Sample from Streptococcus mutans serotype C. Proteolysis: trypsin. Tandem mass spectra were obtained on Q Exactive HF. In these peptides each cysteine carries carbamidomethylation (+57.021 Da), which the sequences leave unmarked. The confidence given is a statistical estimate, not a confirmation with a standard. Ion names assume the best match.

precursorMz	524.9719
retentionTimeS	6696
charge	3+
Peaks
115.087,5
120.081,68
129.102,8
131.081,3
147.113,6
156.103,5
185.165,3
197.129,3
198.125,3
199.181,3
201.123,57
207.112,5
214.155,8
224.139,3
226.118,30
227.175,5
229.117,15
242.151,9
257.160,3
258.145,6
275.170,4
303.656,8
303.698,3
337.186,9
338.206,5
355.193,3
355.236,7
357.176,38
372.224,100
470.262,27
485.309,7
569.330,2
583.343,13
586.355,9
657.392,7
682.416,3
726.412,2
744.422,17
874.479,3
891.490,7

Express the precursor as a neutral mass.
Computed: 1571.894 Da. Method: (m/z − 1.00728) × 3.

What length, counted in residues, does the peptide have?
It has 14 residues.

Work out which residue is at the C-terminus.
Lysine [K].

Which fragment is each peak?
Imm-F (120.081), y1-H2O (129.102), y1 (147.113), internal-PQ-CO (198.125), internal-LL-CO (199.181), a2 (201.123), internal-IQ-CO (214.155), internal-PQ (226.118), internal-LL (227.175), b2 (229.117), internal-IQ (242.151), y2-H2O (257.160), y2-NH3 (258.145), y2 (275.170), y3-NH3 (355.193), internal-IQL (355.236), b3 (357.176), y3 (372.224), b4 (470.262), y4 (485.309), y5-NH3 (569.330), b5 (583.343), y5 (586.355), y6 (657.392), b6 (682.416), y7-H2O (726.412), y7 (744.422), y8 (891.490)

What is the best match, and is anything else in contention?
DIQLLVFSATIPQK (near certain)

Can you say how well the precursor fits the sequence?
The m/z calculates to 524.9714, so the error is +1.0 ppm.

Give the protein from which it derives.
DEAD-box ATP-dependent RNA helicase CshB (cshB, A0AAX1JZX5), residues 177 to 190.